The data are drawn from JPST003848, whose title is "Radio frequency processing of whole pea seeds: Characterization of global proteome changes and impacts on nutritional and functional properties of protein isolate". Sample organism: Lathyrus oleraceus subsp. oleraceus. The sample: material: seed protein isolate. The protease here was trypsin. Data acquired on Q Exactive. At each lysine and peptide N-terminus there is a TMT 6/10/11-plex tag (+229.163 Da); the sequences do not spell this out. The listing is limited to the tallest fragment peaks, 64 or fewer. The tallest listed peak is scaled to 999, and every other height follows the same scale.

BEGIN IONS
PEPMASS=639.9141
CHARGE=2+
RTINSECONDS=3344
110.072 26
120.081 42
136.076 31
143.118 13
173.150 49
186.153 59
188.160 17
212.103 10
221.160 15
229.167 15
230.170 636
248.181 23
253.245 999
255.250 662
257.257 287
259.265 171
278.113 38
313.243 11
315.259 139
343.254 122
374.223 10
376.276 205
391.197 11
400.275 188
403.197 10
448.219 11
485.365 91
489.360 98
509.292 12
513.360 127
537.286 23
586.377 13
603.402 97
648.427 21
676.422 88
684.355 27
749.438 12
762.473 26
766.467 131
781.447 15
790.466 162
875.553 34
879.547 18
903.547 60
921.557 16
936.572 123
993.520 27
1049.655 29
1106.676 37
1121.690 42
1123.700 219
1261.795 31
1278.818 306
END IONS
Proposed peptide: IGIYNIK
Posterior probability: 0.99
Alternatives: none found
PTMs: only the fixed ones
Calculated mass: 1277.8113 Da
Precursor error: +1.8 ppm
Interpreted peaks: Y immonium = 136.076, whole tag = 230.170, a1 = 315.259, b1 = 343.254, y1 = 376.276, int(IYN) = 391.197, b2 = 400.275, int(GIYN) = 448.219, a3 = 485.365, y2 = 489.360, b3 = 513.360, y3-NH3 = 586.377, y3 = 603.402, a4 = 648.427, b4 = 676.422, y4-NH3 = 749.438, a5 = 762.473, y4 = 766.467, b5 = 790.466, a6 = 875.553, y5 = 879.547, b6 = 903.547, y6 = 936.572, prec = 1278.818